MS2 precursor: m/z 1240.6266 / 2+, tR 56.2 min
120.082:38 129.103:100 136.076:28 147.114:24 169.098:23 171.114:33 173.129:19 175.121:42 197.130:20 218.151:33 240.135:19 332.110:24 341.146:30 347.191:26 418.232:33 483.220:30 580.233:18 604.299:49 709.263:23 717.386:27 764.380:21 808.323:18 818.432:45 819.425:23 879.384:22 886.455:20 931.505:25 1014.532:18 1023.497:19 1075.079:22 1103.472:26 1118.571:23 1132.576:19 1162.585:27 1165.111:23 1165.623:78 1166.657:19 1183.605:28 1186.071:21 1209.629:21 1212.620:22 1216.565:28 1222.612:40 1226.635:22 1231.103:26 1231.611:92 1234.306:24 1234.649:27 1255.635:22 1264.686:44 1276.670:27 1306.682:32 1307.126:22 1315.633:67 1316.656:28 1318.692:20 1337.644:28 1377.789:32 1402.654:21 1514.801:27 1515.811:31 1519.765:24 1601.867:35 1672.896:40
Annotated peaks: 120.082 is imm(F); 129.103 is y1-18; 147.114 is y1; 171.114 is int. VA; 218.151 is y2; 332.110 is b3; 347.191 is y3; 418.232 is y4; 580.233 is b5; 604.299 is y6; 709.263 is b6; 717.386 is y7; 808.323 is b7; 818.432 is y8; 879.384 is b8; 931.505 is y9; 1075.079 is y20^2; 1103.472 is b10; 1132.576 is y21^2; 1165.623 is y11; 1216.565 is b11; 1231.611 is precursor-18^2; 1264.686 is y12; 1315.633 is b12; 1377.789 is y13; 1402.654 is b13; 1514.801 is y14; 1515.811 is y14+i; 1601.867 is y15; 1672.896 is y16
Likeliest peptide: DTDFTEVASHLVSFLTLGEAEAK (almost certain, 99%)
Formula: C110H170N26O39 | Calculated mass: 2479.2118 Da | Error: +10.8 ppm | Explained intensity: 57% | Bonds covered: 19 of 22 | Protein match: Uncharacterized protein (DVU_3089, Q726L7) | Organism: Nitratidesulfovibrio vulgaris | Order not fixed by the main ion series: D1-T2, F4-T5, G18-E19

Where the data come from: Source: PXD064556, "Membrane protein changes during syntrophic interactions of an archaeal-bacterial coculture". Species in the dataset: Nitratidesulfovibrio vulgaris str. Hildenborough and Methanococcus maripaludis S2. Sample conditions: material: whole cells; medium: CCMA medium, anaerobic, 37 °C; time: stationary phase. Proteins were proteolysed with trypsin. Mass spectrometer Orbitrap Exploris 480, fragmentation HCD.